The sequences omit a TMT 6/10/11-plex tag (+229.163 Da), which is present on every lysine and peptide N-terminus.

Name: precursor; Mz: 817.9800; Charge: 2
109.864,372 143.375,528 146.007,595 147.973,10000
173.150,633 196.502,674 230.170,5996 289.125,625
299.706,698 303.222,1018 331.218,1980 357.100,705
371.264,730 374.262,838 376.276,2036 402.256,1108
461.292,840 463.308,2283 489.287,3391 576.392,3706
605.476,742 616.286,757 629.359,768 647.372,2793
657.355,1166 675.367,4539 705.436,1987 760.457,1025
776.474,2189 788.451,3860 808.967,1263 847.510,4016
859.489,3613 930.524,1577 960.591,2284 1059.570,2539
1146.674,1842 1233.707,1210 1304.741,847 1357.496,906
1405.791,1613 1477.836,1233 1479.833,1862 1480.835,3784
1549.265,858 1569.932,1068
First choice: TASWLAAELSK - confident
Monoisotopic mass: 1633.9445 Da; Bond coverage: 10 of 10; Stretches of unproven order: none
Matched peaks:
109.864,372(unknown) 143.375,528(unknown) 146.007,595(unknown) 147.973,10000(unknown)
173.150,633(unknown) 196.502,674(unknown) 230.170,5996(whole tag) 289.125,625(unknown)
299.706,698(unknown) 303.222,1018(a_1) 331.218,1980(b_1) 357.100,705(unknown)
371.264,730(unknown) 374.262,838(a_2) 376.276,2036(y_1) 402.256,1108(b_2)
461.292,840(a_3) 463.308,2283(y_2) 489.287,3391(b_3) 576.392,3706(y_3)
605.476,742(unknown) 616.286,757(unknown) 629.359,768(unknown) 647.372,2793(a_4)
657.355,1166(b_4-H2O) 675.367,4539(b_4) 705.436,1987(y_4) 760.457,1025(a_5)
776.474,2189(y_5) 788.451,3860(b_5) 808.967,1263(prec-H2O 2+) 847.510,4016(y_6)
859.489,3613(b_6) 930.524,1577(b_7) 960.591,2284(y_7) 1059.570,2539(b_8)
1146.674,1842(y_8) 1233.707,1210(y_9) 1304.741,847(y_10) 1357.496,906(unknown)
1405.791,1613(unknown) 1477.836,1233(unknown) 1479.833,1862(unknown) 1480.835,3784(unknown)
1549.265,858(unknown) 1569.932,1068(unknown)

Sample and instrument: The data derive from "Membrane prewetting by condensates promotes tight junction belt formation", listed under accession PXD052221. This sample is of Canis lupus familiaris origin. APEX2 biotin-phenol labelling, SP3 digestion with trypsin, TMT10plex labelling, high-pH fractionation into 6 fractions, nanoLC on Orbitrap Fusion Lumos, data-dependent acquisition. Proteolysis: trypsin. Acquisition instrument: Orbitrap Fusion Lumos.